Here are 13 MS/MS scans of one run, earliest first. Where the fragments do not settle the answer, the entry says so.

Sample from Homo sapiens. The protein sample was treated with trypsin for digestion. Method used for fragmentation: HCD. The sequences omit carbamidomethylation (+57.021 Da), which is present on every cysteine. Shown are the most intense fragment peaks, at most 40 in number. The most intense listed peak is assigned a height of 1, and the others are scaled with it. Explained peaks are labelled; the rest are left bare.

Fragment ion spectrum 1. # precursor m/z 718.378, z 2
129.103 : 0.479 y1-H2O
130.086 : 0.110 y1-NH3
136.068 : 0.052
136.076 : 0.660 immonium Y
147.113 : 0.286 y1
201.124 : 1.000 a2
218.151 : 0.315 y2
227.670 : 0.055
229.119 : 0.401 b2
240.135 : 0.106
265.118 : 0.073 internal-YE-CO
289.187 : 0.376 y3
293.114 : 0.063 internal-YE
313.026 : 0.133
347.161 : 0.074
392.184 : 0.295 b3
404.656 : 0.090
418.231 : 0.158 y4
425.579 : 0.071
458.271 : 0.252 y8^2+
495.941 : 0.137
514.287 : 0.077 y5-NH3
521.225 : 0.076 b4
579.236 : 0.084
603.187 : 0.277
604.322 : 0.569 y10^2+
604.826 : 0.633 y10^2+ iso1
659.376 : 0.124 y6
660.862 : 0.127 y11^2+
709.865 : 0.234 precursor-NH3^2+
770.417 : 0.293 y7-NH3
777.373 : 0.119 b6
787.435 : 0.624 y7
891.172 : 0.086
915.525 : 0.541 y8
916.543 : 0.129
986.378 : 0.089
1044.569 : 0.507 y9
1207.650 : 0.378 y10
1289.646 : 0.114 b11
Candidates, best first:
1. DIYEKQQLEAAK	99%
Formula: C63H102N16O22
Species: Homo sapiens
Observed mass: 1434.741 Da

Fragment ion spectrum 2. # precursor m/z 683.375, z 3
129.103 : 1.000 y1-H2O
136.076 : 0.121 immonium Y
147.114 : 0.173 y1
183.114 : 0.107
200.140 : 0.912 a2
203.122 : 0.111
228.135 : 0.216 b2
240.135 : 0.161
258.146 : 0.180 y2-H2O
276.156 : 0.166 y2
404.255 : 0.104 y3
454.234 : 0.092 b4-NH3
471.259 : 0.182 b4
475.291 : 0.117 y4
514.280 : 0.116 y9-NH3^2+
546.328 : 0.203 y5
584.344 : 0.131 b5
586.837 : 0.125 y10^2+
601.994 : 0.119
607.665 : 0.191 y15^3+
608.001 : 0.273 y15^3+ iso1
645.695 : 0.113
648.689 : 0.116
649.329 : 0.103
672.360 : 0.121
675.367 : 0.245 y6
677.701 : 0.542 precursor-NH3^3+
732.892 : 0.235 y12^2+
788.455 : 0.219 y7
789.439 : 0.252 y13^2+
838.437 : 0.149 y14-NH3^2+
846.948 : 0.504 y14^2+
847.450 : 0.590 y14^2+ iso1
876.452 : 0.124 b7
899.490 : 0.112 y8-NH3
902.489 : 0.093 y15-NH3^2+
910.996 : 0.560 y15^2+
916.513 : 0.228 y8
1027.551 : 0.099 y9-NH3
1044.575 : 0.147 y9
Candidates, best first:
1. NLKDIYEKQQLEAAKEK	99%
Formula: C90H150N24O30
Species: Homo sapiens
Observed mass: 2047.103 Da

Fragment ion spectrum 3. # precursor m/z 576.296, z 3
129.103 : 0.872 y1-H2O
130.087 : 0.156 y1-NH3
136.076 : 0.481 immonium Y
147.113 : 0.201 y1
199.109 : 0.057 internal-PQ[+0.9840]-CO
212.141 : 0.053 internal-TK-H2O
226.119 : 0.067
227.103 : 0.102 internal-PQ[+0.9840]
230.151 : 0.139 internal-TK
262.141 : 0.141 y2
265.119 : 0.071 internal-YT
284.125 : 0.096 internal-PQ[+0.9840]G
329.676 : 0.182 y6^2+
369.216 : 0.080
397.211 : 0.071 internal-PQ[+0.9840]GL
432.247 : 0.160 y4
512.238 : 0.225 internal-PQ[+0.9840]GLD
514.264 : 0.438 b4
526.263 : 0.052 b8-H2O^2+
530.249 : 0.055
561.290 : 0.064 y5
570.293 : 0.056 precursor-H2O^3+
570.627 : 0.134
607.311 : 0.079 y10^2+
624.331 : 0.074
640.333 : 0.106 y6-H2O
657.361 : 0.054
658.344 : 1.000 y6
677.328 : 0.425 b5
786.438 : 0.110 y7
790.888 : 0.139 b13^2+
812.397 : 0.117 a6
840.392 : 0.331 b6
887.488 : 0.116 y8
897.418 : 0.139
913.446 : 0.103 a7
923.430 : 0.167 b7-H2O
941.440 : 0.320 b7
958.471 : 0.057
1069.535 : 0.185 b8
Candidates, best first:
1. ERLDYYTKPQ[+0.9840]GLDK	99%
Formula: C77H119N19O26
Species: Homo sapiens
Observed mass: 1725.866 Da

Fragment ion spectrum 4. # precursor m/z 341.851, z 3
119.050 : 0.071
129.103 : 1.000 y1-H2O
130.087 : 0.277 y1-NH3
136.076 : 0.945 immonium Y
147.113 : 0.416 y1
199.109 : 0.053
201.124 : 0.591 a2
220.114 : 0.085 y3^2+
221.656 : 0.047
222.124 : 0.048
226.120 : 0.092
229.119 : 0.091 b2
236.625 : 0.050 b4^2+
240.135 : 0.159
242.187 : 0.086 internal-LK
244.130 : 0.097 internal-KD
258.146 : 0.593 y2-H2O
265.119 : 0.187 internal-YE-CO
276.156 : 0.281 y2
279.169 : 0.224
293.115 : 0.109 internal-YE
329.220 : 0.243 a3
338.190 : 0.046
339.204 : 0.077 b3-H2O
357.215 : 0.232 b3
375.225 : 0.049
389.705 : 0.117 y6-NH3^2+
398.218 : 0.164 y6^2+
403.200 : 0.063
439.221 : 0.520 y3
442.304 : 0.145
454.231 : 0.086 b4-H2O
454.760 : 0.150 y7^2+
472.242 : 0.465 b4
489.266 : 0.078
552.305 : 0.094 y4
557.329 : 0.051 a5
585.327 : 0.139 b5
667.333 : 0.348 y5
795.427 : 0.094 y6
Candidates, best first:
1. N[+0.9840]LKDIYEK	99%
Formula: C46H74N10O16
Species: Homo sapiens
Observed mass: 1022.531 Da

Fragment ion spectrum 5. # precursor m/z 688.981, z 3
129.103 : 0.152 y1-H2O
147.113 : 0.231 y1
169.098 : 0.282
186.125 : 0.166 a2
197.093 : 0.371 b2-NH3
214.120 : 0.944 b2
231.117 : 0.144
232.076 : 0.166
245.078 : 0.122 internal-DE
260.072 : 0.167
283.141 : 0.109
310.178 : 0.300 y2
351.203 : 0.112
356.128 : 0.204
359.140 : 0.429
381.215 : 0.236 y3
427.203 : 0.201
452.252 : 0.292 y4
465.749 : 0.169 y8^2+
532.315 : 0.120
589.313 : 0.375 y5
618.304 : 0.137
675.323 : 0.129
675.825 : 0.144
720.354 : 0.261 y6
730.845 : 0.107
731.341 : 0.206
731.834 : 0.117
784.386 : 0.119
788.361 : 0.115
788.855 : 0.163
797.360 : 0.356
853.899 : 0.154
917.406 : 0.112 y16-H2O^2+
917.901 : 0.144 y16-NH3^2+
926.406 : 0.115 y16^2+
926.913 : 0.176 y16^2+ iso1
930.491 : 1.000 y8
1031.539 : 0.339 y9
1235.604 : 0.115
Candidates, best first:
1. VNCLDEN[+0.9840]GMTPLMHAAYK	99%
Formula: C87H137N23O29S3
Species: Homo sapiens
Observed mass: 2063.921 Da

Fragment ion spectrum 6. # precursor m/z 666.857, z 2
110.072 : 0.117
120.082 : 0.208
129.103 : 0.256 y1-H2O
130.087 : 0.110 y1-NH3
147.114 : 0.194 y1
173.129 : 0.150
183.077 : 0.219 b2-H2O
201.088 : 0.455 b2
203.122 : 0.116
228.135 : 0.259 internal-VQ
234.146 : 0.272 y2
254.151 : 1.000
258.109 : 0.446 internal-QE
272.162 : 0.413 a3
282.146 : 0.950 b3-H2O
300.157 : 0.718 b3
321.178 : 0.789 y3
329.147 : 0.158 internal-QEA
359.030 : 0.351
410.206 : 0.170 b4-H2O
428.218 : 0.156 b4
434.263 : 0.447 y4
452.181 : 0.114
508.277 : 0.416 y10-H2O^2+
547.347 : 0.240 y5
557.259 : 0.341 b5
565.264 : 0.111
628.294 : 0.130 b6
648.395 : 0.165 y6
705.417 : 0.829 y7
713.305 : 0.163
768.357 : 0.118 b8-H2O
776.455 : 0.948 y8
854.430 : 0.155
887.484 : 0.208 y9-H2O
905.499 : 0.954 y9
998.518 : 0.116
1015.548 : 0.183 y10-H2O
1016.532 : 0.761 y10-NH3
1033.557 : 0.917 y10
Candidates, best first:
1. [+42.0106]-GTVQEAGTLLSSK	99%
Formula: C56H97N15O22
Species: Homo sapiens
Observed mass: 1331.699 Da

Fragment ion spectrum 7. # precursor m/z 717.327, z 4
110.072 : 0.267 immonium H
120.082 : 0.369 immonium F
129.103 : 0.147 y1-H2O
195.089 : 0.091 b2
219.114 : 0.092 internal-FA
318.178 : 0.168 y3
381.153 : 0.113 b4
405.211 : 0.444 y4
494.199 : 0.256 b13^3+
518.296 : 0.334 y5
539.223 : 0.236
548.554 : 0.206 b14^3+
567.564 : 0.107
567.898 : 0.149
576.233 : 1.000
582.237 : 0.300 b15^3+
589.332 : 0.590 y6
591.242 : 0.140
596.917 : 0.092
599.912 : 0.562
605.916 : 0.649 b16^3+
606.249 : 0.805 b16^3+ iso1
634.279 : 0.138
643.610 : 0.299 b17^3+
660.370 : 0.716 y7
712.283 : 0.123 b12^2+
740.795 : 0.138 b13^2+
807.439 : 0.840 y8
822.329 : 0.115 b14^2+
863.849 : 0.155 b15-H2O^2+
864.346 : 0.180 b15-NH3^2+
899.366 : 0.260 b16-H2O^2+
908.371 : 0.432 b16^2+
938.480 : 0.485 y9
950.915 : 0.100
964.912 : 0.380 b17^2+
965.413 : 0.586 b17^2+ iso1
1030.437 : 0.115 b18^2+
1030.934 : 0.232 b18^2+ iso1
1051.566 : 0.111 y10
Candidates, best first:
1. HGADVN[+0.9840]CHQHEHGYTALMFAALSGNK	60%
2. HGADVNCHQ[+0.9840]HEHGYTALMFAALSGNK	40%
Same sequence; the site is what is uncertain.
Species: Homo sapiens
Observed mass: 2865.279 Da

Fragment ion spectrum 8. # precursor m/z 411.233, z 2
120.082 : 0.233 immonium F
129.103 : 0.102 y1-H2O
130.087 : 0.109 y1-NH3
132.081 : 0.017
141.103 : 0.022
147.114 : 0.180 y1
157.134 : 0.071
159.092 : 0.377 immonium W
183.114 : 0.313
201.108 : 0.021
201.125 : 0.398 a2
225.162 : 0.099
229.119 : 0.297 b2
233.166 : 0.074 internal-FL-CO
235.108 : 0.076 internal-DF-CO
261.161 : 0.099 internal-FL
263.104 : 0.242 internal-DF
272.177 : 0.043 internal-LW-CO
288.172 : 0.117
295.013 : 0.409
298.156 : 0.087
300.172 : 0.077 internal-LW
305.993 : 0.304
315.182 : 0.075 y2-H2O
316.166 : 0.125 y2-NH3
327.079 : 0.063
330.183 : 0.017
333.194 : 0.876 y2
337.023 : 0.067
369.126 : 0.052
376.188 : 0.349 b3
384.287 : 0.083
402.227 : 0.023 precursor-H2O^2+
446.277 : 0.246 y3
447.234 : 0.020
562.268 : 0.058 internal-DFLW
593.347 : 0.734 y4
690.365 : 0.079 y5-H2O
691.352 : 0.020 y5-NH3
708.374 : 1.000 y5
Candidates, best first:
1. LDFLWK	99%
Formula: C42H60N8O9
Observed mass: 820.451 Da

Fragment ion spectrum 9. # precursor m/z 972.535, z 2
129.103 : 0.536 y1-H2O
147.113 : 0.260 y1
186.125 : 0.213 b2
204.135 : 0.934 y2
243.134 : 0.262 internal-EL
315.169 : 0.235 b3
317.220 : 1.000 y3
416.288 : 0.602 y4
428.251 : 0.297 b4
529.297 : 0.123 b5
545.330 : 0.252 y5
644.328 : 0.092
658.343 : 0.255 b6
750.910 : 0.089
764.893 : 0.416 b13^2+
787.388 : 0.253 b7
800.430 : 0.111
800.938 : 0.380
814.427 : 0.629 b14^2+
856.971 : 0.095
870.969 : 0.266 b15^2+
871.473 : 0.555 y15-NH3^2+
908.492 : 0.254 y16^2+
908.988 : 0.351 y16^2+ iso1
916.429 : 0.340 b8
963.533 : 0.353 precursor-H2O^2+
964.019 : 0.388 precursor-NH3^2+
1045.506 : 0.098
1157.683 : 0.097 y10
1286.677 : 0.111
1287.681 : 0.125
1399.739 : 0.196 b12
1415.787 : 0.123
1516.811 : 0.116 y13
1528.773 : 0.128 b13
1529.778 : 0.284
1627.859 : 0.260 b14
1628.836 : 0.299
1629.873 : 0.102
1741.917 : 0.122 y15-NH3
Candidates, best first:
1. KGELTQ[+0.9840]EEKELLEVIGK	99%
Formula: C85H146N20O31
Species: Homo sapiens
Observed mass: 1943.055 Da

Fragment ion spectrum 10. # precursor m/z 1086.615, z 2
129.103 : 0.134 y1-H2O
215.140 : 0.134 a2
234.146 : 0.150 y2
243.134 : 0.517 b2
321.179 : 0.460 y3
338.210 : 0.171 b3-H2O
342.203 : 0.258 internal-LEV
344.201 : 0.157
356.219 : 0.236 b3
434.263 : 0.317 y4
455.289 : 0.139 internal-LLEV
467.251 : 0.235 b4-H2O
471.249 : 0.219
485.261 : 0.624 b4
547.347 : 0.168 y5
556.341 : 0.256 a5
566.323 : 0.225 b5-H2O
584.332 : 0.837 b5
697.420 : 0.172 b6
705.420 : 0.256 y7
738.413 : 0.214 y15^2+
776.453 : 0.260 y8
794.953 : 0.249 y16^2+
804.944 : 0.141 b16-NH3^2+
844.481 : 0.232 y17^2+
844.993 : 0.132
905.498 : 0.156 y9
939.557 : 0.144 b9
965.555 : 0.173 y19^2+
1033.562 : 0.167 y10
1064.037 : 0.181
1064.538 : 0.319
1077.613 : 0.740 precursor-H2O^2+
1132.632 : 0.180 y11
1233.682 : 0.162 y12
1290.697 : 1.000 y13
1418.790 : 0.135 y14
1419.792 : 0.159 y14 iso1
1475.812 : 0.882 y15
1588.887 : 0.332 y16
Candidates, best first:
1. ELLEVIGKGTVQEAGTLLSSK	99%
Formula: C95H166N24O33
Species: Homo sapiens
Observed mass: 2171.215 Da

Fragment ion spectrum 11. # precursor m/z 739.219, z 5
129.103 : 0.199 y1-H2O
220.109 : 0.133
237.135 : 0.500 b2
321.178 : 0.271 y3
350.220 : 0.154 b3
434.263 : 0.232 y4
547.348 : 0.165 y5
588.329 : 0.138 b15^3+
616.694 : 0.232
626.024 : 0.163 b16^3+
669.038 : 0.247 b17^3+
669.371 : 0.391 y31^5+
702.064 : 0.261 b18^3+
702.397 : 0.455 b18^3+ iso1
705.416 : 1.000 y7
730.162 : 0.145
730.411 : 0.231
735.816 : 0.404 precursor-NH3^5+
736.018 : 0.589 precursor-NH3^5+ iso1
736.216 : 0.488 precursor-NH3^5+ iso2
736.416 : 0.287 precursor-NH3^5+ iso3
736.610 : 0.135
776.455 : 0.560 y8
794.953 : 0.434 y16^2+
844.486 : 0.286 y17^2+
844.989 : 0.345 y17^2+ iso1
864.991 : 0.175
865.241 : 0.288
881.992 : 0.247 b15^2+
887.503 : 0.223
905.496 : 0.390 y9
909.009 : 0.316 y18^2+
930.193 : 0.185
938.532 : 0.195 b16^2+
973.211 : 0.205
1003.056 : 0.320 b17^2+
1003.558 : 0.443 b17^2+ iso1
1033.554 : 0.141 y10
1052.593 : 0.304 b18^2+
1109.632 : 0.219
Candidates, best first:
1. VHIKKGELTQEEKELLEVIGKGTVQEAGTLLSSK	90%
Formula: C162H279N43O54
Species: Homo sapiens
Observed mass: 3691.059 Da

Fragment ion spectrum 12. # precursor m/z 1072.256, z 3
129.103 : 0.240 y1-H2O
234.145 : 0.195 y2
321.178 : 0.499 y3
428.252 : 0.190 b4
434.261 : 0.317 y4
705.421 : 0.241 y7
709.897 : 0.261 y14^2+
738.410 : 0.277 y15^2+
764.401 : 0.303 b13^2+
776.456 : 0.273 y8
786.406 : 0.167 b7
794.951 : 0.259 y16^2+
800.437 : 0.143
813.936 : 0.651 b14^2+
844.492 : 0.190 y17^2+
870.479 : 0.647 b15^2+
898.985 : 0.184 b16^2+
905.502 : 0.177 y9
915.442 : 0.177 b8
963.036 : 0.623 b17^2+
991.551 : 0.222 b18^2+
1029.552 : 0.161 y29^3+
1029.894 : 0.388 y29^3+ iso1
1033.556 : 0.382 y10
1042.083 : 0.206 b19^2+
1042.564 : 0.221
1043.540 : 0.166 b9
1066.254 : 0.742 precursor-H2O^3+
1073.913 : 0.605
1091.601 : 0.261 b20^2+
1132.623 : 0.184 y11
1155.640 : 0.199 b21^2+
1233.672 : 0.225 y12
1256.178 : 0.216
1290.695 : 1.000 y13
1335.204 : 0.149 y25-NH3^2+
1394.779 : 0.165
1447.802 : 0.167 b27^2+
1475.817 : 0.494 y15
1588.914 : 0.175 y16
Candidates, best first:
1. KGELTQEEKELLEVIGKGTVQEAGTLLSSK	99%
Formula: C139H240N36O50
Species: Homo sapiens
Observed mass: 3213.746 Da

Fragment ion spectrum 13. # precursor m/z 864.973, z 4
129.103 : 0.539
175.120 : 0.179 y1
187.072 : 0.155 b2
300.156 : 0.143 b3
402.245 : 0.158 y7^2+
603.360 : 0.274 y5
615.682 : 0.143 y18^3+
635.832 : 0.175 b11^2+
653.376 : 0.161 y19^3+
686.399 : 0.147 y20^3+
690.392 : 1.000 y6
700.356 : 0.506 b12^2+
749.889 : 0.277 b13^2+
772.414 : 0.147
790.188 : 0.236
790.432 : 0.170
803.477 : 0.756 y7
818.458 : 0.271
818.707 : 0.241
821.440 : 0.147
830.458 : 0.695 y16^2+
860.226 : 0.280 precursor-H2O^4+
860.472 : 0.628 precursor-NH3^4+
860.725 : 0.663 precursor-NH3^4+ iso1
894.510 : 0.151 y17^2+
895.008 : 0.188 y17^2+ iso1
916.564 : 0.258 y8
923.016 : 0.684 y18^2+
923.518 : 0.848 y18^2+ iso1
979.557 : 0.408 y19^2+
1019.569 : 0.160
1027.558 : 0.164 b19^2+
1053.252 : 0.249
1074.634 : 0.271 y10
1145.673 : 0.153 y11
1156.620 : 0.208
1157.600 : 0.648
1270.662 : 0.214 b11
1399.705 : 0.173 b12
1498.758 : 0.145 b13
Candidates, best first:
1. GELTQEEKELLEVIGKGTVQEAGTLLSSKNVR selected as M+1	90%
Formula: C148H255N41O53
Species: Homo sapiens
Observed mass: 3455.863 Da (M+1 peak)